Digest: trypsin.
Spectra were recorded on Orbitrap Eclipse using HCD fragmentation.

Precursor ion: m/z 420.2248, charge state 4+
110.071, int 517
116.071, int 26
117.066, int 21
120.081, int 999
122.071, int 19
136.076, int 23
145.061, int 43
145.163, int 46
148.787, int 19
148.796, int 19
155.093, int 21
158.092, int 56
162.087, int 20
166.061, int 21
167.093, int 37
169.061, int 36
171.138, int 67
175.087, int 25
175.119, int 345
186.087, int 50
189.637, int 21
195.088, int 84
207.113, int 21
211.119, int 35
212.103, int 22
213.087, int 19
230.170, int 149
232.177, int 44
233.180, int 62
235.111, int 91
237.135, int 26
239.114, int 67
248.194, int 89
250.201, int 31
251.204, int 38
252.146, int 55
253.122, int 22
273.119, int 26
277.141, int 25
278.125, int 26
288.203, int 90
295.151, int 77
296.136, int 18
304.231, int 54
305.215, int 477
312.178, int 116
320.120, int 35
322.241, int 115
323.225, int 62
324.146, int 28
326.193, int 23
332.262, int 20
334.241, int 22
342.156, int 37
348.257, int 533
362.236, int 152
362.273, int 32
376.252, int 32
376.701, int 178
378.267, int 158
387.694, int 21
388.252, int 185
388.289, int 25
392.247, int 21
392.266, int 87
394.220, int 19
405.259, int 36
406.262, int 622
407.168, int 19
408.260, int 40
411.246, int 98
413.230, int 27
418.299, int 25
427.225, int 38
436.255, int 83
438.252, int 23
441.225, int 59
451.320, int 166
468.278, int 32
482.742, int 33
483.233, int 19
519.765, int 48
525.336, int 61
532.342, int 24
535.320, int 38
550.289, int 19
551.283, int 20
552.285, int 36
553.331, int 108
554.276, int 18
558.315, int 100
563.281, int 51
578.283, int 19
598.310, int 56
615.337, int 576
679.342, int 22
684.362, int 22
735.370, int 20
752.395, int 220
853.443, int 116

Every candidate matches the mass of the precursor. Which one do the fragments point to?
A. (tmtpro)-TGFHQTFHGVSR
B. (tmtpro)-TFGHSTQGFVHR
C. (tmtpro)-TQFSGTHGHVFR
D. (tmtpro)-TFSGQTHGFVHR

Selected: D, (tmtpro)-TFSGQTHGFVHR.

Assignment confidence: 0.99
Annotation:
110.07 → Imm-H
117.07 → int. SG-CO
120.08 → Imm-F
145.06 → int. SG
158.09 → y1-NH3
167.09 → int. HG-CO
175.12 → y1
186.09 → int. GQ
195.09 → int. HG
211.12 → int. TH-CO
237.14 → int. VH
239.11 → int. TH
273.12 → int. SGQ
278.13 → int. THG-H2O
295.15 → y2-NH3
296.14 → int. THG
305.22 → tag ion
312.18 → y2
342.16 → int. HGF
376.70 → y6++
378.27 → a1
394.22 → y3-NH3
406.26 → b1
411.25 → y3
427.23 → y7++
441.23 → int. HGFV
482.74 → y8-NH3++
519.77 → y9++
525.34 → a2
535.32 → b2-H2O
553.33 → b2
554.28 → y10-H2O++
558.32 → y4
563.28 → y10++
598.31 → y5-NH3
615.34 → y5
735.37 → y6-NH3
752.40 → y6
853.44 → y7